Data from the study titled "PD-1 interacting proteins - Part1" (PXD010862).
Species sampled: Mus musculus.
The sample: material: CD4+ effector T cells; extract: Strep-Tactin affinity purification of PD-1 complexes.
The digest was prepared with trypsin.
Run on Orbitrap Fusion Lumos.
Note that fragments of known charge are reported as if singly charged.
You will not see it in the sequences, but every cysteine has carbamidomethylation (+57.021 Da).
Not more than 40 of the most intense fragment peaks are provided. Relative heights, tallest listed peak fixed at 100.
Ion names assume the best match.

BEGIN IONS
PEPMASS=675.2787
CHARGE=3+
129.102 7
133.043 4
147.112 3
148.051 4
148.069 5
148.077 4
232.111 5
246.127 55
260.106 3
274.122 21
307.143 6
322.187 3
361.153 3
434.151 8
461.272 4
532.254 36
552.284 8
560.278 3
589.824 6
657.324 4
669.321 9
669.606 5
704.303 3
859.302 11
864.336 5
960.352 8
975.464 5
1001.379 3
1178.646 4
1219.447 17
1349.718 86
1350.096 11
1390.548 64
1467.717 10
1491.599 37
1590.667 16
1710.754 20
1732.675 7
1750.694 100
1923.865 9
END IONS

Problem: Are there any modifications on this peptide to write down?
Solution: No, nothing to report.

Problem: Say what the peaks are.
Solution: [(147.112, "y1 +K"), (307.143, "y2 +C"), (532.254, "y4 +PQ"), (704.303, "y6 +GD"), (864.336, "y7 +C"), (1390.548, "y11"), (1491.599, "y12 +T"), (1590.667, "y13 +V"), (1750.694, "y14 +C"), (274.122, "b2 +CI"), (434.151, "b3 +C"), (129.102, "y1-H2O"), (1732.675, "y14-H2O"), (133.043, "a1"), (246.127, "a2"), (669.606, "precursor-NH3^3+"), (232.111, "int. CV-CO"), (260.106, "int. CV"), (361.153, "int. CVT")]

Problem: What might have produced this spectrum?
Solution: CICVTPEYHCGDPQCK, 0.99